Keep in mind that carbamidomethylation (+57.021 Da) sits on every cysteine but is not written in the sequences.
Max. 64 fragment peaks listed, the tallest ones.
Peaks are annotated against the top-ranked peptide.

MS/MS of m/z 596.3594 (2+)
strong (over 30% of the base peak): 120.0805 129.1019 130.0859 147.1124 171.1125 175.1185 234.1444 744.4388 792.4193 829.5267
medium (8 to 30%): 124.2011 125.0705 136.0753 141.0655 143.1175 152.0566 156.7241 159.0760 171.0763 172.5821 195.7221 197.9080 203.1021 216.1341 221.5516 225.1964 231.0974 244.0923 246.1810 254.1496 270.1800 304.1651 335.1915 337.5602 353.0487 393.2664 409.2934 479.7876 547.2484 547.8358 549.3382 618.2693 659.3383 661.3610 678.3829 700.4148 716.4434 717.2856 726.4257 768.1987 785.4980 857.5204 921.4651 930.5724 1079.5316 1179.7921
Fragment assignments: 147.1124 y1, 234.1444 y2, 335.1915 y3, 409.2934 b3, 744.4388 b6, 857.5204 b7, 479.7876 b8^2, 129.1019 y1-H2O, 130.0859 y1-NH3, 216.1341 y2-H2O, 726.4257 b6-H2O, 716.4434 a6, 829.5267 a7, 120.0805 imm. F
First choice: (+26.02)-RLIFSTITSK (prob. 80%)

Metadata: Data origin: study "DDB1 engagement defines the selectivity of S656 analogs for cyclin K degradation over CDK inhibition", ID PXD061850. The material is from Homo sapiens. Recorded for this sample: strain: OCI-AML5; material: cells. Protease: trypsin. Note that the data were acquired on Q Exactive HF with HCD fragmentation.